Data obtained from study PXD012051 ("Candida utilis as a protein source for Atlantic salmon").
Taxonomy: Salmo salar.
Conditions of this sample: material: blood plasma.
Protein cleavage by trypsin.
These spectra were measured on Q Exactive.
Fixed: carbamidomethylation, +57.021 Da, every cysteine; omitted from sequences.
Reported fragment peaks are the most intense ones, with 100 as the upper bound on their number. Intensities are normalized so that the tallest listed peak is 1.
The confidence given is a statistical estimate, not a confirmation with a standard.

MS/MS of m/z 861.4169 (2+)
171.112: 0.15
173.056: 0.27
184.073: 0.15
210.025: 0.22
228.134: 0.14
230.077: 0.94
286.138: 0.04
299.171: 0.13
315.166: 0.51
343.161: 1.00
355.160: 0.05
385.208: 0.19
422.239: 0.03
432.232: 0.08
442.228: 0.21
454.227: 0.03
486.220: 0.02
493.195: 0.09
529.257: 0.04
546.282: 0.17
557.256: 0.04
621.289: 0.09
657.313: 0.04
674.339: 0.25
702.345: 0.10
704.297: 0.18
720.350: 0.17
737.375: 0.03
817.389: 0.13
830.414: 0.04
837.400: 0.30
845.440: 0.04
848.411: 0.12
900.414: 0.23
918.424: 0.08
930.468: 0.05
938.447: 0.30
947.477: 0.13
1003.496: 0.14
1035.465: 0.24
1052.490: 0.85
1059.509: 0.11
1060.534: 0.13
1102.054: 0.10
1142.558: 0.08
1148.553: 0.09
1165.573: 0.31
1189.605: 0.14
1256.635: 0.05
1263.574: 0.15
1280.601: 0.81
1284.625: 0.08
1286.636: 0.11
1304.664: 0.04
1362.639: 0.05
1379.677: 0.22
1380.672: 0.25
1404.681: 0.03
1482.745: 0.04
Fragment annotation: y3 at 432.232, y4 at 546.282, y5 at 674.339, y6 at 837.400, y7 at 938.447, y8 at 1052.490, y9 at 1165.573, y10 at 1280.601, y11 at 1379.677, b1 at 173.056, b2 at 230.077, b3 at 343.161, b4 at 442.228, b5 at 557.256, y4-NH3 at 529.257, y5-NH3 at 657.313, y8-NH3 at 1035.465, y9-NH3 at 1148.553, y10-NH3 at 1263.574, y11-NH3 at 1362.639, a3 at 315.166, internal GL at 171.112, internal IN at 228.134, internal GLVD at 385.208, y11 13C at 1380.672
Proposed sequence: [+43.0058]-EGLVDINTYQNWAR (good)
Modifications: carbamylation on the N-terminus | Theoretical neutral mass: 1720.8169 Da | Precursor error: +1.4 ppm | Intensity explained: 70% | Backbone bonds with an ion: 11 of 13 | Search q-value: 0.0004 | From protein: Complement component C9 (c9, A0A1S3LT49) | Protein's organism: Salmo salar | Order not fixed by the main ion series: W12-R14